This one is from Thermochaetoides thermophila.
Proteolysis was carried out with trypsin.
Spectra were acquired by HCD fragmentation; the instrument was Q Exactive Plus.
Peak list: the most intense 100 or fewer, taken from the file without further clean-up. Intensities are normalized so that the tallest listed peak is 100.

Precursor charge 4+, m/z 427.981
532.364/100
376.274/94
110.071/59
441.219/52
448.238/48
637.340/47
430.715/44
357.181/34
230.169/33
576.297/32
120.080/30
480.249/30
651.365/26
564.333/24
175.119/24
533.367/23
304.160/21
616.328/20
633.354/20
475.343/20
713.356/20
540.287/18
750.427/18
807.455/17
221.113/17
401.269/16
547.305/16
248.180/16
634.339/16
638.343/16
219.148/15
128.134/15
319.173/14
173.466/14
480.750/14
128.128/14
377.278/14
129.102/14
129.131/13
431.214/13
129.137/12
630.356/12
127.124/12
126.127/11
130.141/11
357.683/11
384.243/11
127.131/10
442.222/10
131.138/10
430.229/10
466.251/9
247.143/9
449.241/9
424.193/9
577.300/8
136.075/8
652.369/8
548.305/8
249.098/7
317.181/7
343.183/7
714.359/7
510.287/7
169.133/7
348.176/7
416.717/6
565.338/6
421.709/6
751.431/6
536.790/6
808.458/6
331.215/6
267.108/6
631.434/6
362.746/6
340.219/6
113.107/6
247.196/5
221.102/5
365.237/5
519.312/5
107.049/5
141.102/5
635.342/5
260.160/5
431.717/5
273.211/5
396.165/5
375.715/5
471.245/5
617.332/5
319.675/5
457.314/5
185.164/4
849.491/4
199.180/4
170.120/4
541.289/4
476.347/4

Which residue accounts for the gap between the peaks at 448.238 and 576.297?
Difference 128.059, in line with glutamine (Q) (residue mass 128.059).

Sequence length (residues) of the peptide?
It has 11 residues.

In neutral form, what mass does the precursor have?
1707.895 Da, the result of (m/z minus 1.00728) times 4.

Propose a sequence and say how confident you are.
[TMT6plex]-W[Dioxidation]QHFVLPVHER (prob. 0.90)

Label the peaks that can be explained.
110.071: imm(H); 120.080: imm(F); 126.127: reporter ion; 127.124: reporter ion; 127.131: reporter ion; 128.128: reporter ion; 128.134: reporter ion; 129.131: reporter ion; 129.137: reporter ion; 130.141: reporter ion; 131.138: reporter ion; 175.119: y_1+; 219.148: internal FV-CO; 221.113: y_3++; 230.169: tag ion; 247.143: internal FV; 249.098: internal HE-H2O; 267.108: internal HE; 304.160: y_2+; 319.173: y_5++; 319.675: y_5++ isotope; 348.176: b_3-H2O++; 357.181: b_3++; 357.683: b_3++ isotope; 375.715: y_6++; 421.709: b_4-H2O++; 424.193: y_3-NH3+; 430.715: b_4++; 431.214: b_4++ isotope; 431.717: b_4++ 2nd isotope; 441.219: y_3+; 442.222: y_3+ isotope; 448.238: b_1+; 449.241: b_1+ isotope; 471.245: b_5-H2O++; 480.249: b_5++; 480.750: b_5++ isotope; 536.790: b_6++; 540.287: y_4+; 541.289: y_4+ isotope; 576.297: b_2+; 577.300: b_2+ isotope; 637.340: y_5+; 638.343: y_5+ isotope; 713.356: b_3+; 714.359: b_3+ isotope; 750.427: y_6+; 751.431: y_6+ isotope; 849.491: y_7+